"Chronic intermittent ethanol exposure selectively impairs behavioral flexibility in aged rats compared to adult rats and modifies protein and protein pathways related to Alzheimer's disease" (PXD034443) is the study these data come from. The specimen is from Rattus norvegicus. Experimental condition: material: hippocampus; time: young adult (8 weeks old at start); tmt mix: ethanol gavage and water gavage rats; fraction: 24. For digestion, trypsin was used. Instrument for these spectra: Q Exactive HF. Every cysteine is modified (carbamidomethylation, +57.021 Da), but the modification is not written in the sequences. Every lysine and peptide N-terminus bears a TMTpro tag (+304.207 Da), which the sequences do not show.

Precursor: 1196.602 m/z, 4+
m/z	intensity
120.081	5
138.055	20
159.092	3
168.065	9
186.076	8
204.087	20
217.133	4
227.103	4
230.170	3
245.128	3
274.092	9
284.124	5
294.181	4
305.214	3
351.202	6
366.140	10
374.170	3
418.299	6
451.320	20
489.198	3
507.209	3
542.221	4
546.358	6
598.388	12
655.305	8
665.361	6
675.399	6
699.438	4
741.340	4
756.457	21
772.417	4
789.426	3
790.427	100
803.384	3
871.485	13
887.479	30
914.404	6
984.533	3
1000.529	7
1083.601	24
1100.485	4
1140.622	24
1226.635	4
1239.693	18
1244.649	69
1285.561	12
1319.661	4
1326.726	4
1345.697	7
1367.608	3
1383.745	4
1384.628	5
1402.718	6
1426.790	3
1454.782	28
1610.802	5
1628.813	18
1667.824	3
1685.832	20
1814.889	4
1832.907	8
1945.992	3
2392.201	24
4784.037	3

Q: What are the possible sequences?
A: LQEDPPVGVSGAPSENNIMQWNAVIFGPEGTPFEDGTFK
Match confidence: 99%

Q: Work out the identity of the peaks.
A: 120.081 -> imm. F | 159.092 -> imm. W | 217.133 -> PF-CO internal | 227.103 -> PE internal | 245.128 -> PF internal | 284.124 -> GPE internal | 294.181 -> PPV internal | 305.214 -> cleaved tag | 351.202 -> PPVG internal | 374.170 -> PFE internal | 418.299 -> b1 | 451.320 -> y1 | 489.198 -> PFED internal | 542.221 -> PSENN internal | 546.358 -> b2 | 598.388 -> y2 | 655.305 -> PSENNI internal | 675.399 -> b3 | 699.438 -> y3 | 756.457 -> y4 | 772.417 -> b4-H2O | 790.427 -> b4 | 871.485 -> y5 | 887.479 -> b5 | 984.533 -> b6 | 1000.529 -> y6 | 1083.601 -> b7 | 1140.622 -> b8 | 1226.635 -> y8-H2O | 1239.693 -> b9 | 1244.649 -> y8 | 1326.726 -> b10 | 1345.697 -> y9 | 1383.745 -> b11 | 1402.718 -> y10 | 1426.790 -> a12 | 1454.782 -> b12 | 1610.802 -> y12-H2O | 1628.813 -> y12 | 1667.824 -> y13-H2O | 1685.832 -> y13 | 1814.889 -> y14-H2O | 1832.907 -> y14 | 1945.992 -> y15 | 2392.201 -> p++

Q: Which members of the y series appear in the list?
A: y1, y2, y3, y4, y5, y6, y8, y9, y10, y12, y13, y14 and y15.

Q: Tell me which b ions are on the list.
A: b1, b2, b3, b4, b5, b6, b7, b8, b9, b10, b11 and b12.

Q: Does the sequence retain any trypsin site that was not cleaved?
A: No site was missed.